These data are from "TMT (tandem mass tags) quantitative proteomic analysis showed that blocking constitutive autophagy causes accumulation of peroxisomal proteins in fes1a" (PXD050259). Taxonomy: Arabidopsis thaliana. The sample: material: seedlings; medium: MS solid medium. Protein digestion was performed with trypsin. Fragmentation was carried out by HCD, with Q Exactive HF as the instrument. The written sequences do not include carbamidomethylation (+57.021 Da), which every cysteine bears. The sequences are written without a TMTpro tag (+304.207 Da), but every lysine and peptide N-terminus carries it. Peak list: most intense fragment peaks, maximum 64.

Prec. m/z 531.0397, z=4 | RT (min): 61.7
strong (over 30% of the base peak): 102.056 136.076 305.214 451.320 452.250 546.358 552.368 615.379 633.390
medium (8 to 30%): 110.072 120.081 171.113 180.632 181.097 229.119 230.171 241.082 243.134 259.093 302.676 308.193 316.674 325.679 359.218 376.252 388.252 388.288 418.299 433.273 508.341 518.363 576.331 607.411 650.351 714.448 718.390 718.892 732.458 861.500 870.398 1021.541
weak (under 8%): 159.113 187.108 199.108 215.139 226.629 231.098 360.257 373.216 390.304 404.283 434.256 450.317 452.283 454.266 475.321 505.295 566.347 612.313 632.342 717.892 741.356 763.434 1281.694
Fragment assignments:
y1 451.32
b1 452.25
immonium E 102.06
y2 552.37
immonium Y 136.08
tag ion 305.21
b3 650.35
b3-H2O 632.34
b4 763.43
Suggested sequence: M[Oxidation]PTLEEYGTNLTK
Posterior probability: 90%
Monoisotopic mass: 2120.1321 Da
Explained intensity: 35%
Bond coverage: 5 of 12
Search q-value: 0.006